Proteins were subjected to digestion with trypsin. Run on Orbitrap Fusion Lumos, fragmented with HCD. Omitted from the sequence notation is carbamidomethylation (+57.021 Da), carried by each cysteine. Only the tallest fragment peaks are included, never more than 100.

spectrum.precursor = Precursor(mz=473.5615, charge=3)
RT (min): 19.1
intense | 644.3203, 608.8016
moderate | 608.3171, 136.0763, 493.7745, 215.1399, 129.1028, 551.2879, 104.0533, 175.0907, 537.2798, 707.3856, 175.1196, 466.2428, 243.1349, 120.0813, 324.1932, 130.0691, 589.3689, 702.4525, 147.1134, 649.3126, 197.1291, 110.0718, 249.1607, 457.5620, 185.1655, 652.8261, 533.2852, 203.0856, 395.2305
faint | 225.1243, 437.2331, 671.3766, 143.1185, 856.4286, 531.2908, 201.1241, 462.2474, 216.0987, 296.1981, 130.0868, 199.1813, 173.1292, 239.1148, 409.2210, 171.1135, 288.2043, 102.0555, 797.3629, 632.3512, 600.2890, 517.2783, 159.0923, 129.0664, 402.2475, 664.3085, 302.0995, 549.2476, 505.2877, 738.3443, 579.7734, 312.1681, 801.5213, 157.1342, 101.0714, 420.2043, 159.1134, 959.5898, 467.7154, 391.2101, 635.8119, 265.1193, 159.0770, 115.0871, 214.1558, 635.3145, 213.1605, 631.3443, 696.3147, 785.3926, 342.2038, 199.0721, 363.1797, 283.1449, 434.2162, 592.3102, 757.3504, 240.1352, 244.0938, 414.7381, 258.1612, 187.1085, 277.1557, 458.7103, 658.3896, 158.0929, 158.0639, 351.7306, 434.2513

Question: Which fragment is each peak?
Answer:
y1 +R 175.1196
y2 +I 288.2043
y3 +N 402.2475
y4 +E 531.2908
y7^2 +ARD 437.2331
y8^2 +I 493.7745
y9^2 +D 551.2879
y10^2 +D 608.8016
y11^2 +A 644.3203
b2 +MA 203.0856
y1-17 158.0929
y6-17 785.3926
y7-17 856.4286
y10-17^2 600.2890
y11-18^2 635.3145
y11-17^2 635.8119
a2 175.0907
internal EN 244.0938
internal ADD 302.0995
E immonium 102.0555
M immonium 104.0533

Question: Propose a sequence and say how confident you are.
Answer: MADDIARDENIR
Confidence: 0.99
Looks chimeric with: TNNESAVLSNLKK [z=3] - y1 147.1134, b2 216.0987, y5 589.3689, y6 702.4525, y7 801.5213, y9 959.5898